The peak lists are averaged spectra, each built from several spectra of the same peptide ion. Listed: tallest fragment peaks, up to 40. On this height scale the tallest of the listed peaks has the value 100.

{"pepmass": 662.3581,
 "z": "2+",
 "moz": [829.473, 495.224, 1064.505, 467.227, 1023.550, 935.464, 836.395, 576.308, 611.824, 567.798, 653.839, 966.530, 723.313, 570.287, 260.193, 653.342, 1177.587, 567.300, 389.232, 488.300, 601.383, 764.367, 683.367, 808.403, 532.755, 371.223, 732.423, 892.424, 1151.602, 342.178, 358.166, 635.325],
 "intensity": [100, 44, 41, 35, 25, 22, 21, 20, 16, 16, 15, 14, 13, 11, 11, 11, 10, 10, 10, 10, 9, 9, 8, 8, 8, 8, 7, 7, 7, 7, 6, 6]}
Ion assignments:
260.193 → y2
342.178 → PML internal
358.166 → b4
371.223 → y3-H2O
389.232 → y3
467.227 → a5
488.300 → y4
495.224 → b5
532.755 → b10^2+
567.300 → y10-H2O^2+
567.798 → y10-NH3^2+
570.287 → PMLVE internal
576.308 → y10^2+
601.383 → y5
611.824 → y11^2+
653.342 → parent-H2O^2+
653.839 → parent-NH3^2+
683.367 → PMLVEL internal
723.313 → b7
732.423 → y6
808.403 → a8
829.473 → y7
836.395 → b8
935.464 → b9
966.530 → y8
1023.550 → y9
1064.505 → b10
1151.602 → y10
1177.587 → b11
Sequences that fit:
* TAQGHPMLVELK (confidence 0.99)
PTMs: none
Elemental formula: C58H98N16O17S
Intensity explained: 96%
Cleavages seen: 11 of 11

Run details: Source organism: Zea mays. Precursors were fragmented using CID.